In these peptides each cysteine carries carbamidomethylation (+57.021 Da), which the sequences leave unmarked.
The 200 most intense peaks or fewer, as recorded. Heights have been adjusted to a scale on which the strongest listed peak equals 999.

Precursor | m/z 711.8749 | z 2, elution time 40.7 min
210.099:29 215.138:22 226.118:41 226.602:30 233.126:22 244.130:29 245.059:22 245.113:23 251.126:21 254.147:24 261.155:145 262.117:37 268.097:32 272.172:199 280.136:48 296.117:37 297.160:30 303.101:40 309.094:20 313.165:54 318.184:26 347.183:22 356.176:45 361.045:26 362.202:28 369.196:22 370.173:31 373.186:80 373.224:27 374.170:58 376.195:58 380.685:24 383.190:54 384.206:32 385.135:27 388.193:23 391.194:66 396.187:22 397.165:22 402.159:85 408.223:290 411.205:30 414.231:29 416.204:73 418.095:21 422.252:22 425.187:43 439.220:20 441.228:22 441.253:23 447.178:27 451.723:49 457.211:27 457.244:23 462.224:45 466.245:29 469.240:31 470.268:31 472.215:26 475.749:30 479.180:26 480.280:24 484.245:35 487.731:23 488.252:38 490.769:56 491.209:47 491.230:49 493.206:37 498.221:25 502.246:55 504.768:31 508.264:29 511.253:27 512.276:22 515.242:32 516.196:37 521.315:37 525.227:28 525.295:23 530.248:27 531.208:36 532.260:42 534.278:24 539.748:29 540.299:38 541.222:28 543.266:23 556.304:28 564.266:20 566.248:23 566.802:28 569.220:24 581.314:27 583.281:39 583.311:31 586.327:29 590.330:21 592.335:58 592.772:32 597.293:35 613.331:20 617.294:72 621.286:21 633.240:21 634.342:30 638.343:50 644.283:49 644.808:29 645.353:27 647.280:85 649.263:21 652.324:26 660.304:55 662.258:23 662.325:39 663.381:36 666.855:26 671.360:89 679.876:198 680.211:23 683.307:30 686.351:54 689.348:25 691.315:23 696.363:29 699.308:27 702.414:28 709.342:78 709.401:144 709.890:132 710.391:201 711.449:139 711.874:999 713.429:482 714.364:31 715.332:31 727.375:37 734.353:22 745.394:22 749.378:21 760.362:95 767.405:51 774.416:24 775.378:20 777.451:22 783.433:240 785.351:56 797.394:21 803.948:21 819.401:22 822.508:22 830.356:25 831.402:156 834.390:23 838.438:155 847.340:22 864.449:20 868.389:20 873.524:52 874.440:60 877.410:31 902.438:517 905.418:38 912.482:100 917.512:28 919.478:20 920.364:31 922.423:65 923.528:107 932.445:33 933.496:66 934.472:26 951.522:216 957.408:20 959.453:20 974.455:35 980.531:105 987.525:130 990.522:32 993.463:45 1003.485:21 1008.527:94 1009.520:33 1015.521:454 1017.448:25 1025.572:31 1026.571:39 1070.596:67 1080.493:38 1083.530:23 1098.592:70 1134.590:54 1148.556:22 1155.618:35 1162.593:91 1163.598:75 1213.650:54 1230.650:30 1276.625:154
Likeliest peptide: RVM(+15.99)EDIAAIFNK
Posterior probability: 99%
Precursor mass error: +1.1 ppm
Share of listed intensity explained: 38%
Peak labels: 244.130: y2-NH3+, 261.155: y2+, 380.685: b6++, 391.194: y3-NH3+, 408.223: y3+, 416.204: b7++, 451.723: b8++, 508.264: b9++, 532.260: b4+, 583.281: b5-CH4SO+, 647.280: b5+, 663.381: y6+, 679.876: p-CH4SO++, 696.363: b6-CH4SO+, 711.874: p++, 760.362: b6+, 767.405: b7-CH4SO+, 831.402: b7+, 838.438: b8-CH4SO+, 874.440: a8+, 902.438: b8+, 951.522: b9-CH4SO+, 987.525: a9+, 1015.521: b9+, 1098.592: b10-CH4SO+, 1134.590: a10+, 1162.593: b10+, 1163.598: b10+ isotope, 1276.625: b11+

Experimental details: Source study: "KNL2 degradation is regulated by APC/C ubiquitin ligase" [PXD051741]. This one is from Arabidopsis thaliana. Sample conditions: extract: IgG bead affinity purification, in-gel tryptic digest. Proteolytic enzyme: trypsin. Instrument used: maXis.